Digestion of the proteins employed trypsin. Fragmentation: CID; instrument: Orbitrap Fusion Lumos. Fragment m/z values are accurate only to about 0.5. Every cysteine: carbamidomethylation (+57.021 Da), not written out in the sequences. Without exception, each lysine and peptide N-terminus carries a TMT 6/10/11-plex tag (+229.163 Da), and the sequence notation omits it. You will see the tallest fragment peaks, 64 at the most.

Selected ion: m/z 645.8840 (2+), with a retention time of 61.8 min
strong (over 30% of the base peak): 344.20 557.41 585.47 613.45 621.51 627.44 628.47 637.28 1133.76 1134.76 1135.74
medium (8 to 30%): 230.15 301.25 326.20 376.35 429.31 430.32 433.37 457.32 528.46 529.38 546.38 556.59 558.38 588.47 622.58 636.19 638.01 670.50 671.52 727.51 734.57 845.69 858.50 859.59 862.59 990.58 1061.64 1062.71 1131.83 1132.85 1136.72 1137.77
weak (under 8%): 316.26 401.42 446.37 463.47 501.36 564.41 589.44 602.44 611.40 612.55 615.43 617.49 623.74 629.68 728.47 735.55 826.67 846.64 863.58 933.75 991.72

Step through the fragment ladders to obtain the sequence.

The neutral mass calculated from the precursor m/z 645.8840 and charge 2+ is 1289.753 Da.

Starting from water plus a proton (19.018), the y series reads from the C-terminus:
y1 376.35: +357.33 = K(+229.16)
y2 433.37: +57.02 = G
y3 564.41: +131.04 = M
y4 621.51: +57.10 = G
y5 734.57: +113.06 = L/I
y6 862.59: +128.02 = Q
y7 990.58: +127.99 = Q
How far from the last y ion to MH+? 300.18 = A with the terminal +229.16

b ladder, starting at 1.007 for a proton, read from the N-terminus:
b1 301.25: +300.24 = A with the terminal +229.16
b2 429.31: +128.06 = Q
b3 557.41: +128.10 = Q
b4 670.50: +113.09 = L/I
b5 727.51: +57.01 = G
b6 858.50: +130.99 = M
End of the b ladder to MH+ - H2O: 414.25 = a gap that could be G + K(+229.16)

Match: AQQLGMGK, calculated mass 1289.753 Da. Note that the steps do not separate L from I.

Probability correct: 99%
Fragment matches: {"621.51": "y4", "637.28": "precursor-H2O^2", "557.41": "b3", "734.57": "y5", "433.37": "y2", "429.31": "b2", "670.50": "b4", "622.58": "y4 iso1", "301.25": "b1", "376.35": "y1", "862.59": "y6", "858.50": "b6", "529.38": "a3", "990.58": "y7", "558.38": "b3 iso1", "546.38": "y3-H2O", "727.51": "b5", "671.52": "b4 iso1", "859.59": "b6 iso1", "735.55": "y5 iso1", "564.41": "y3", "991.72": "y7 iso1", "728.47": "b5 iso1", "401.42": "a2", "863.58": "y6 iso1"}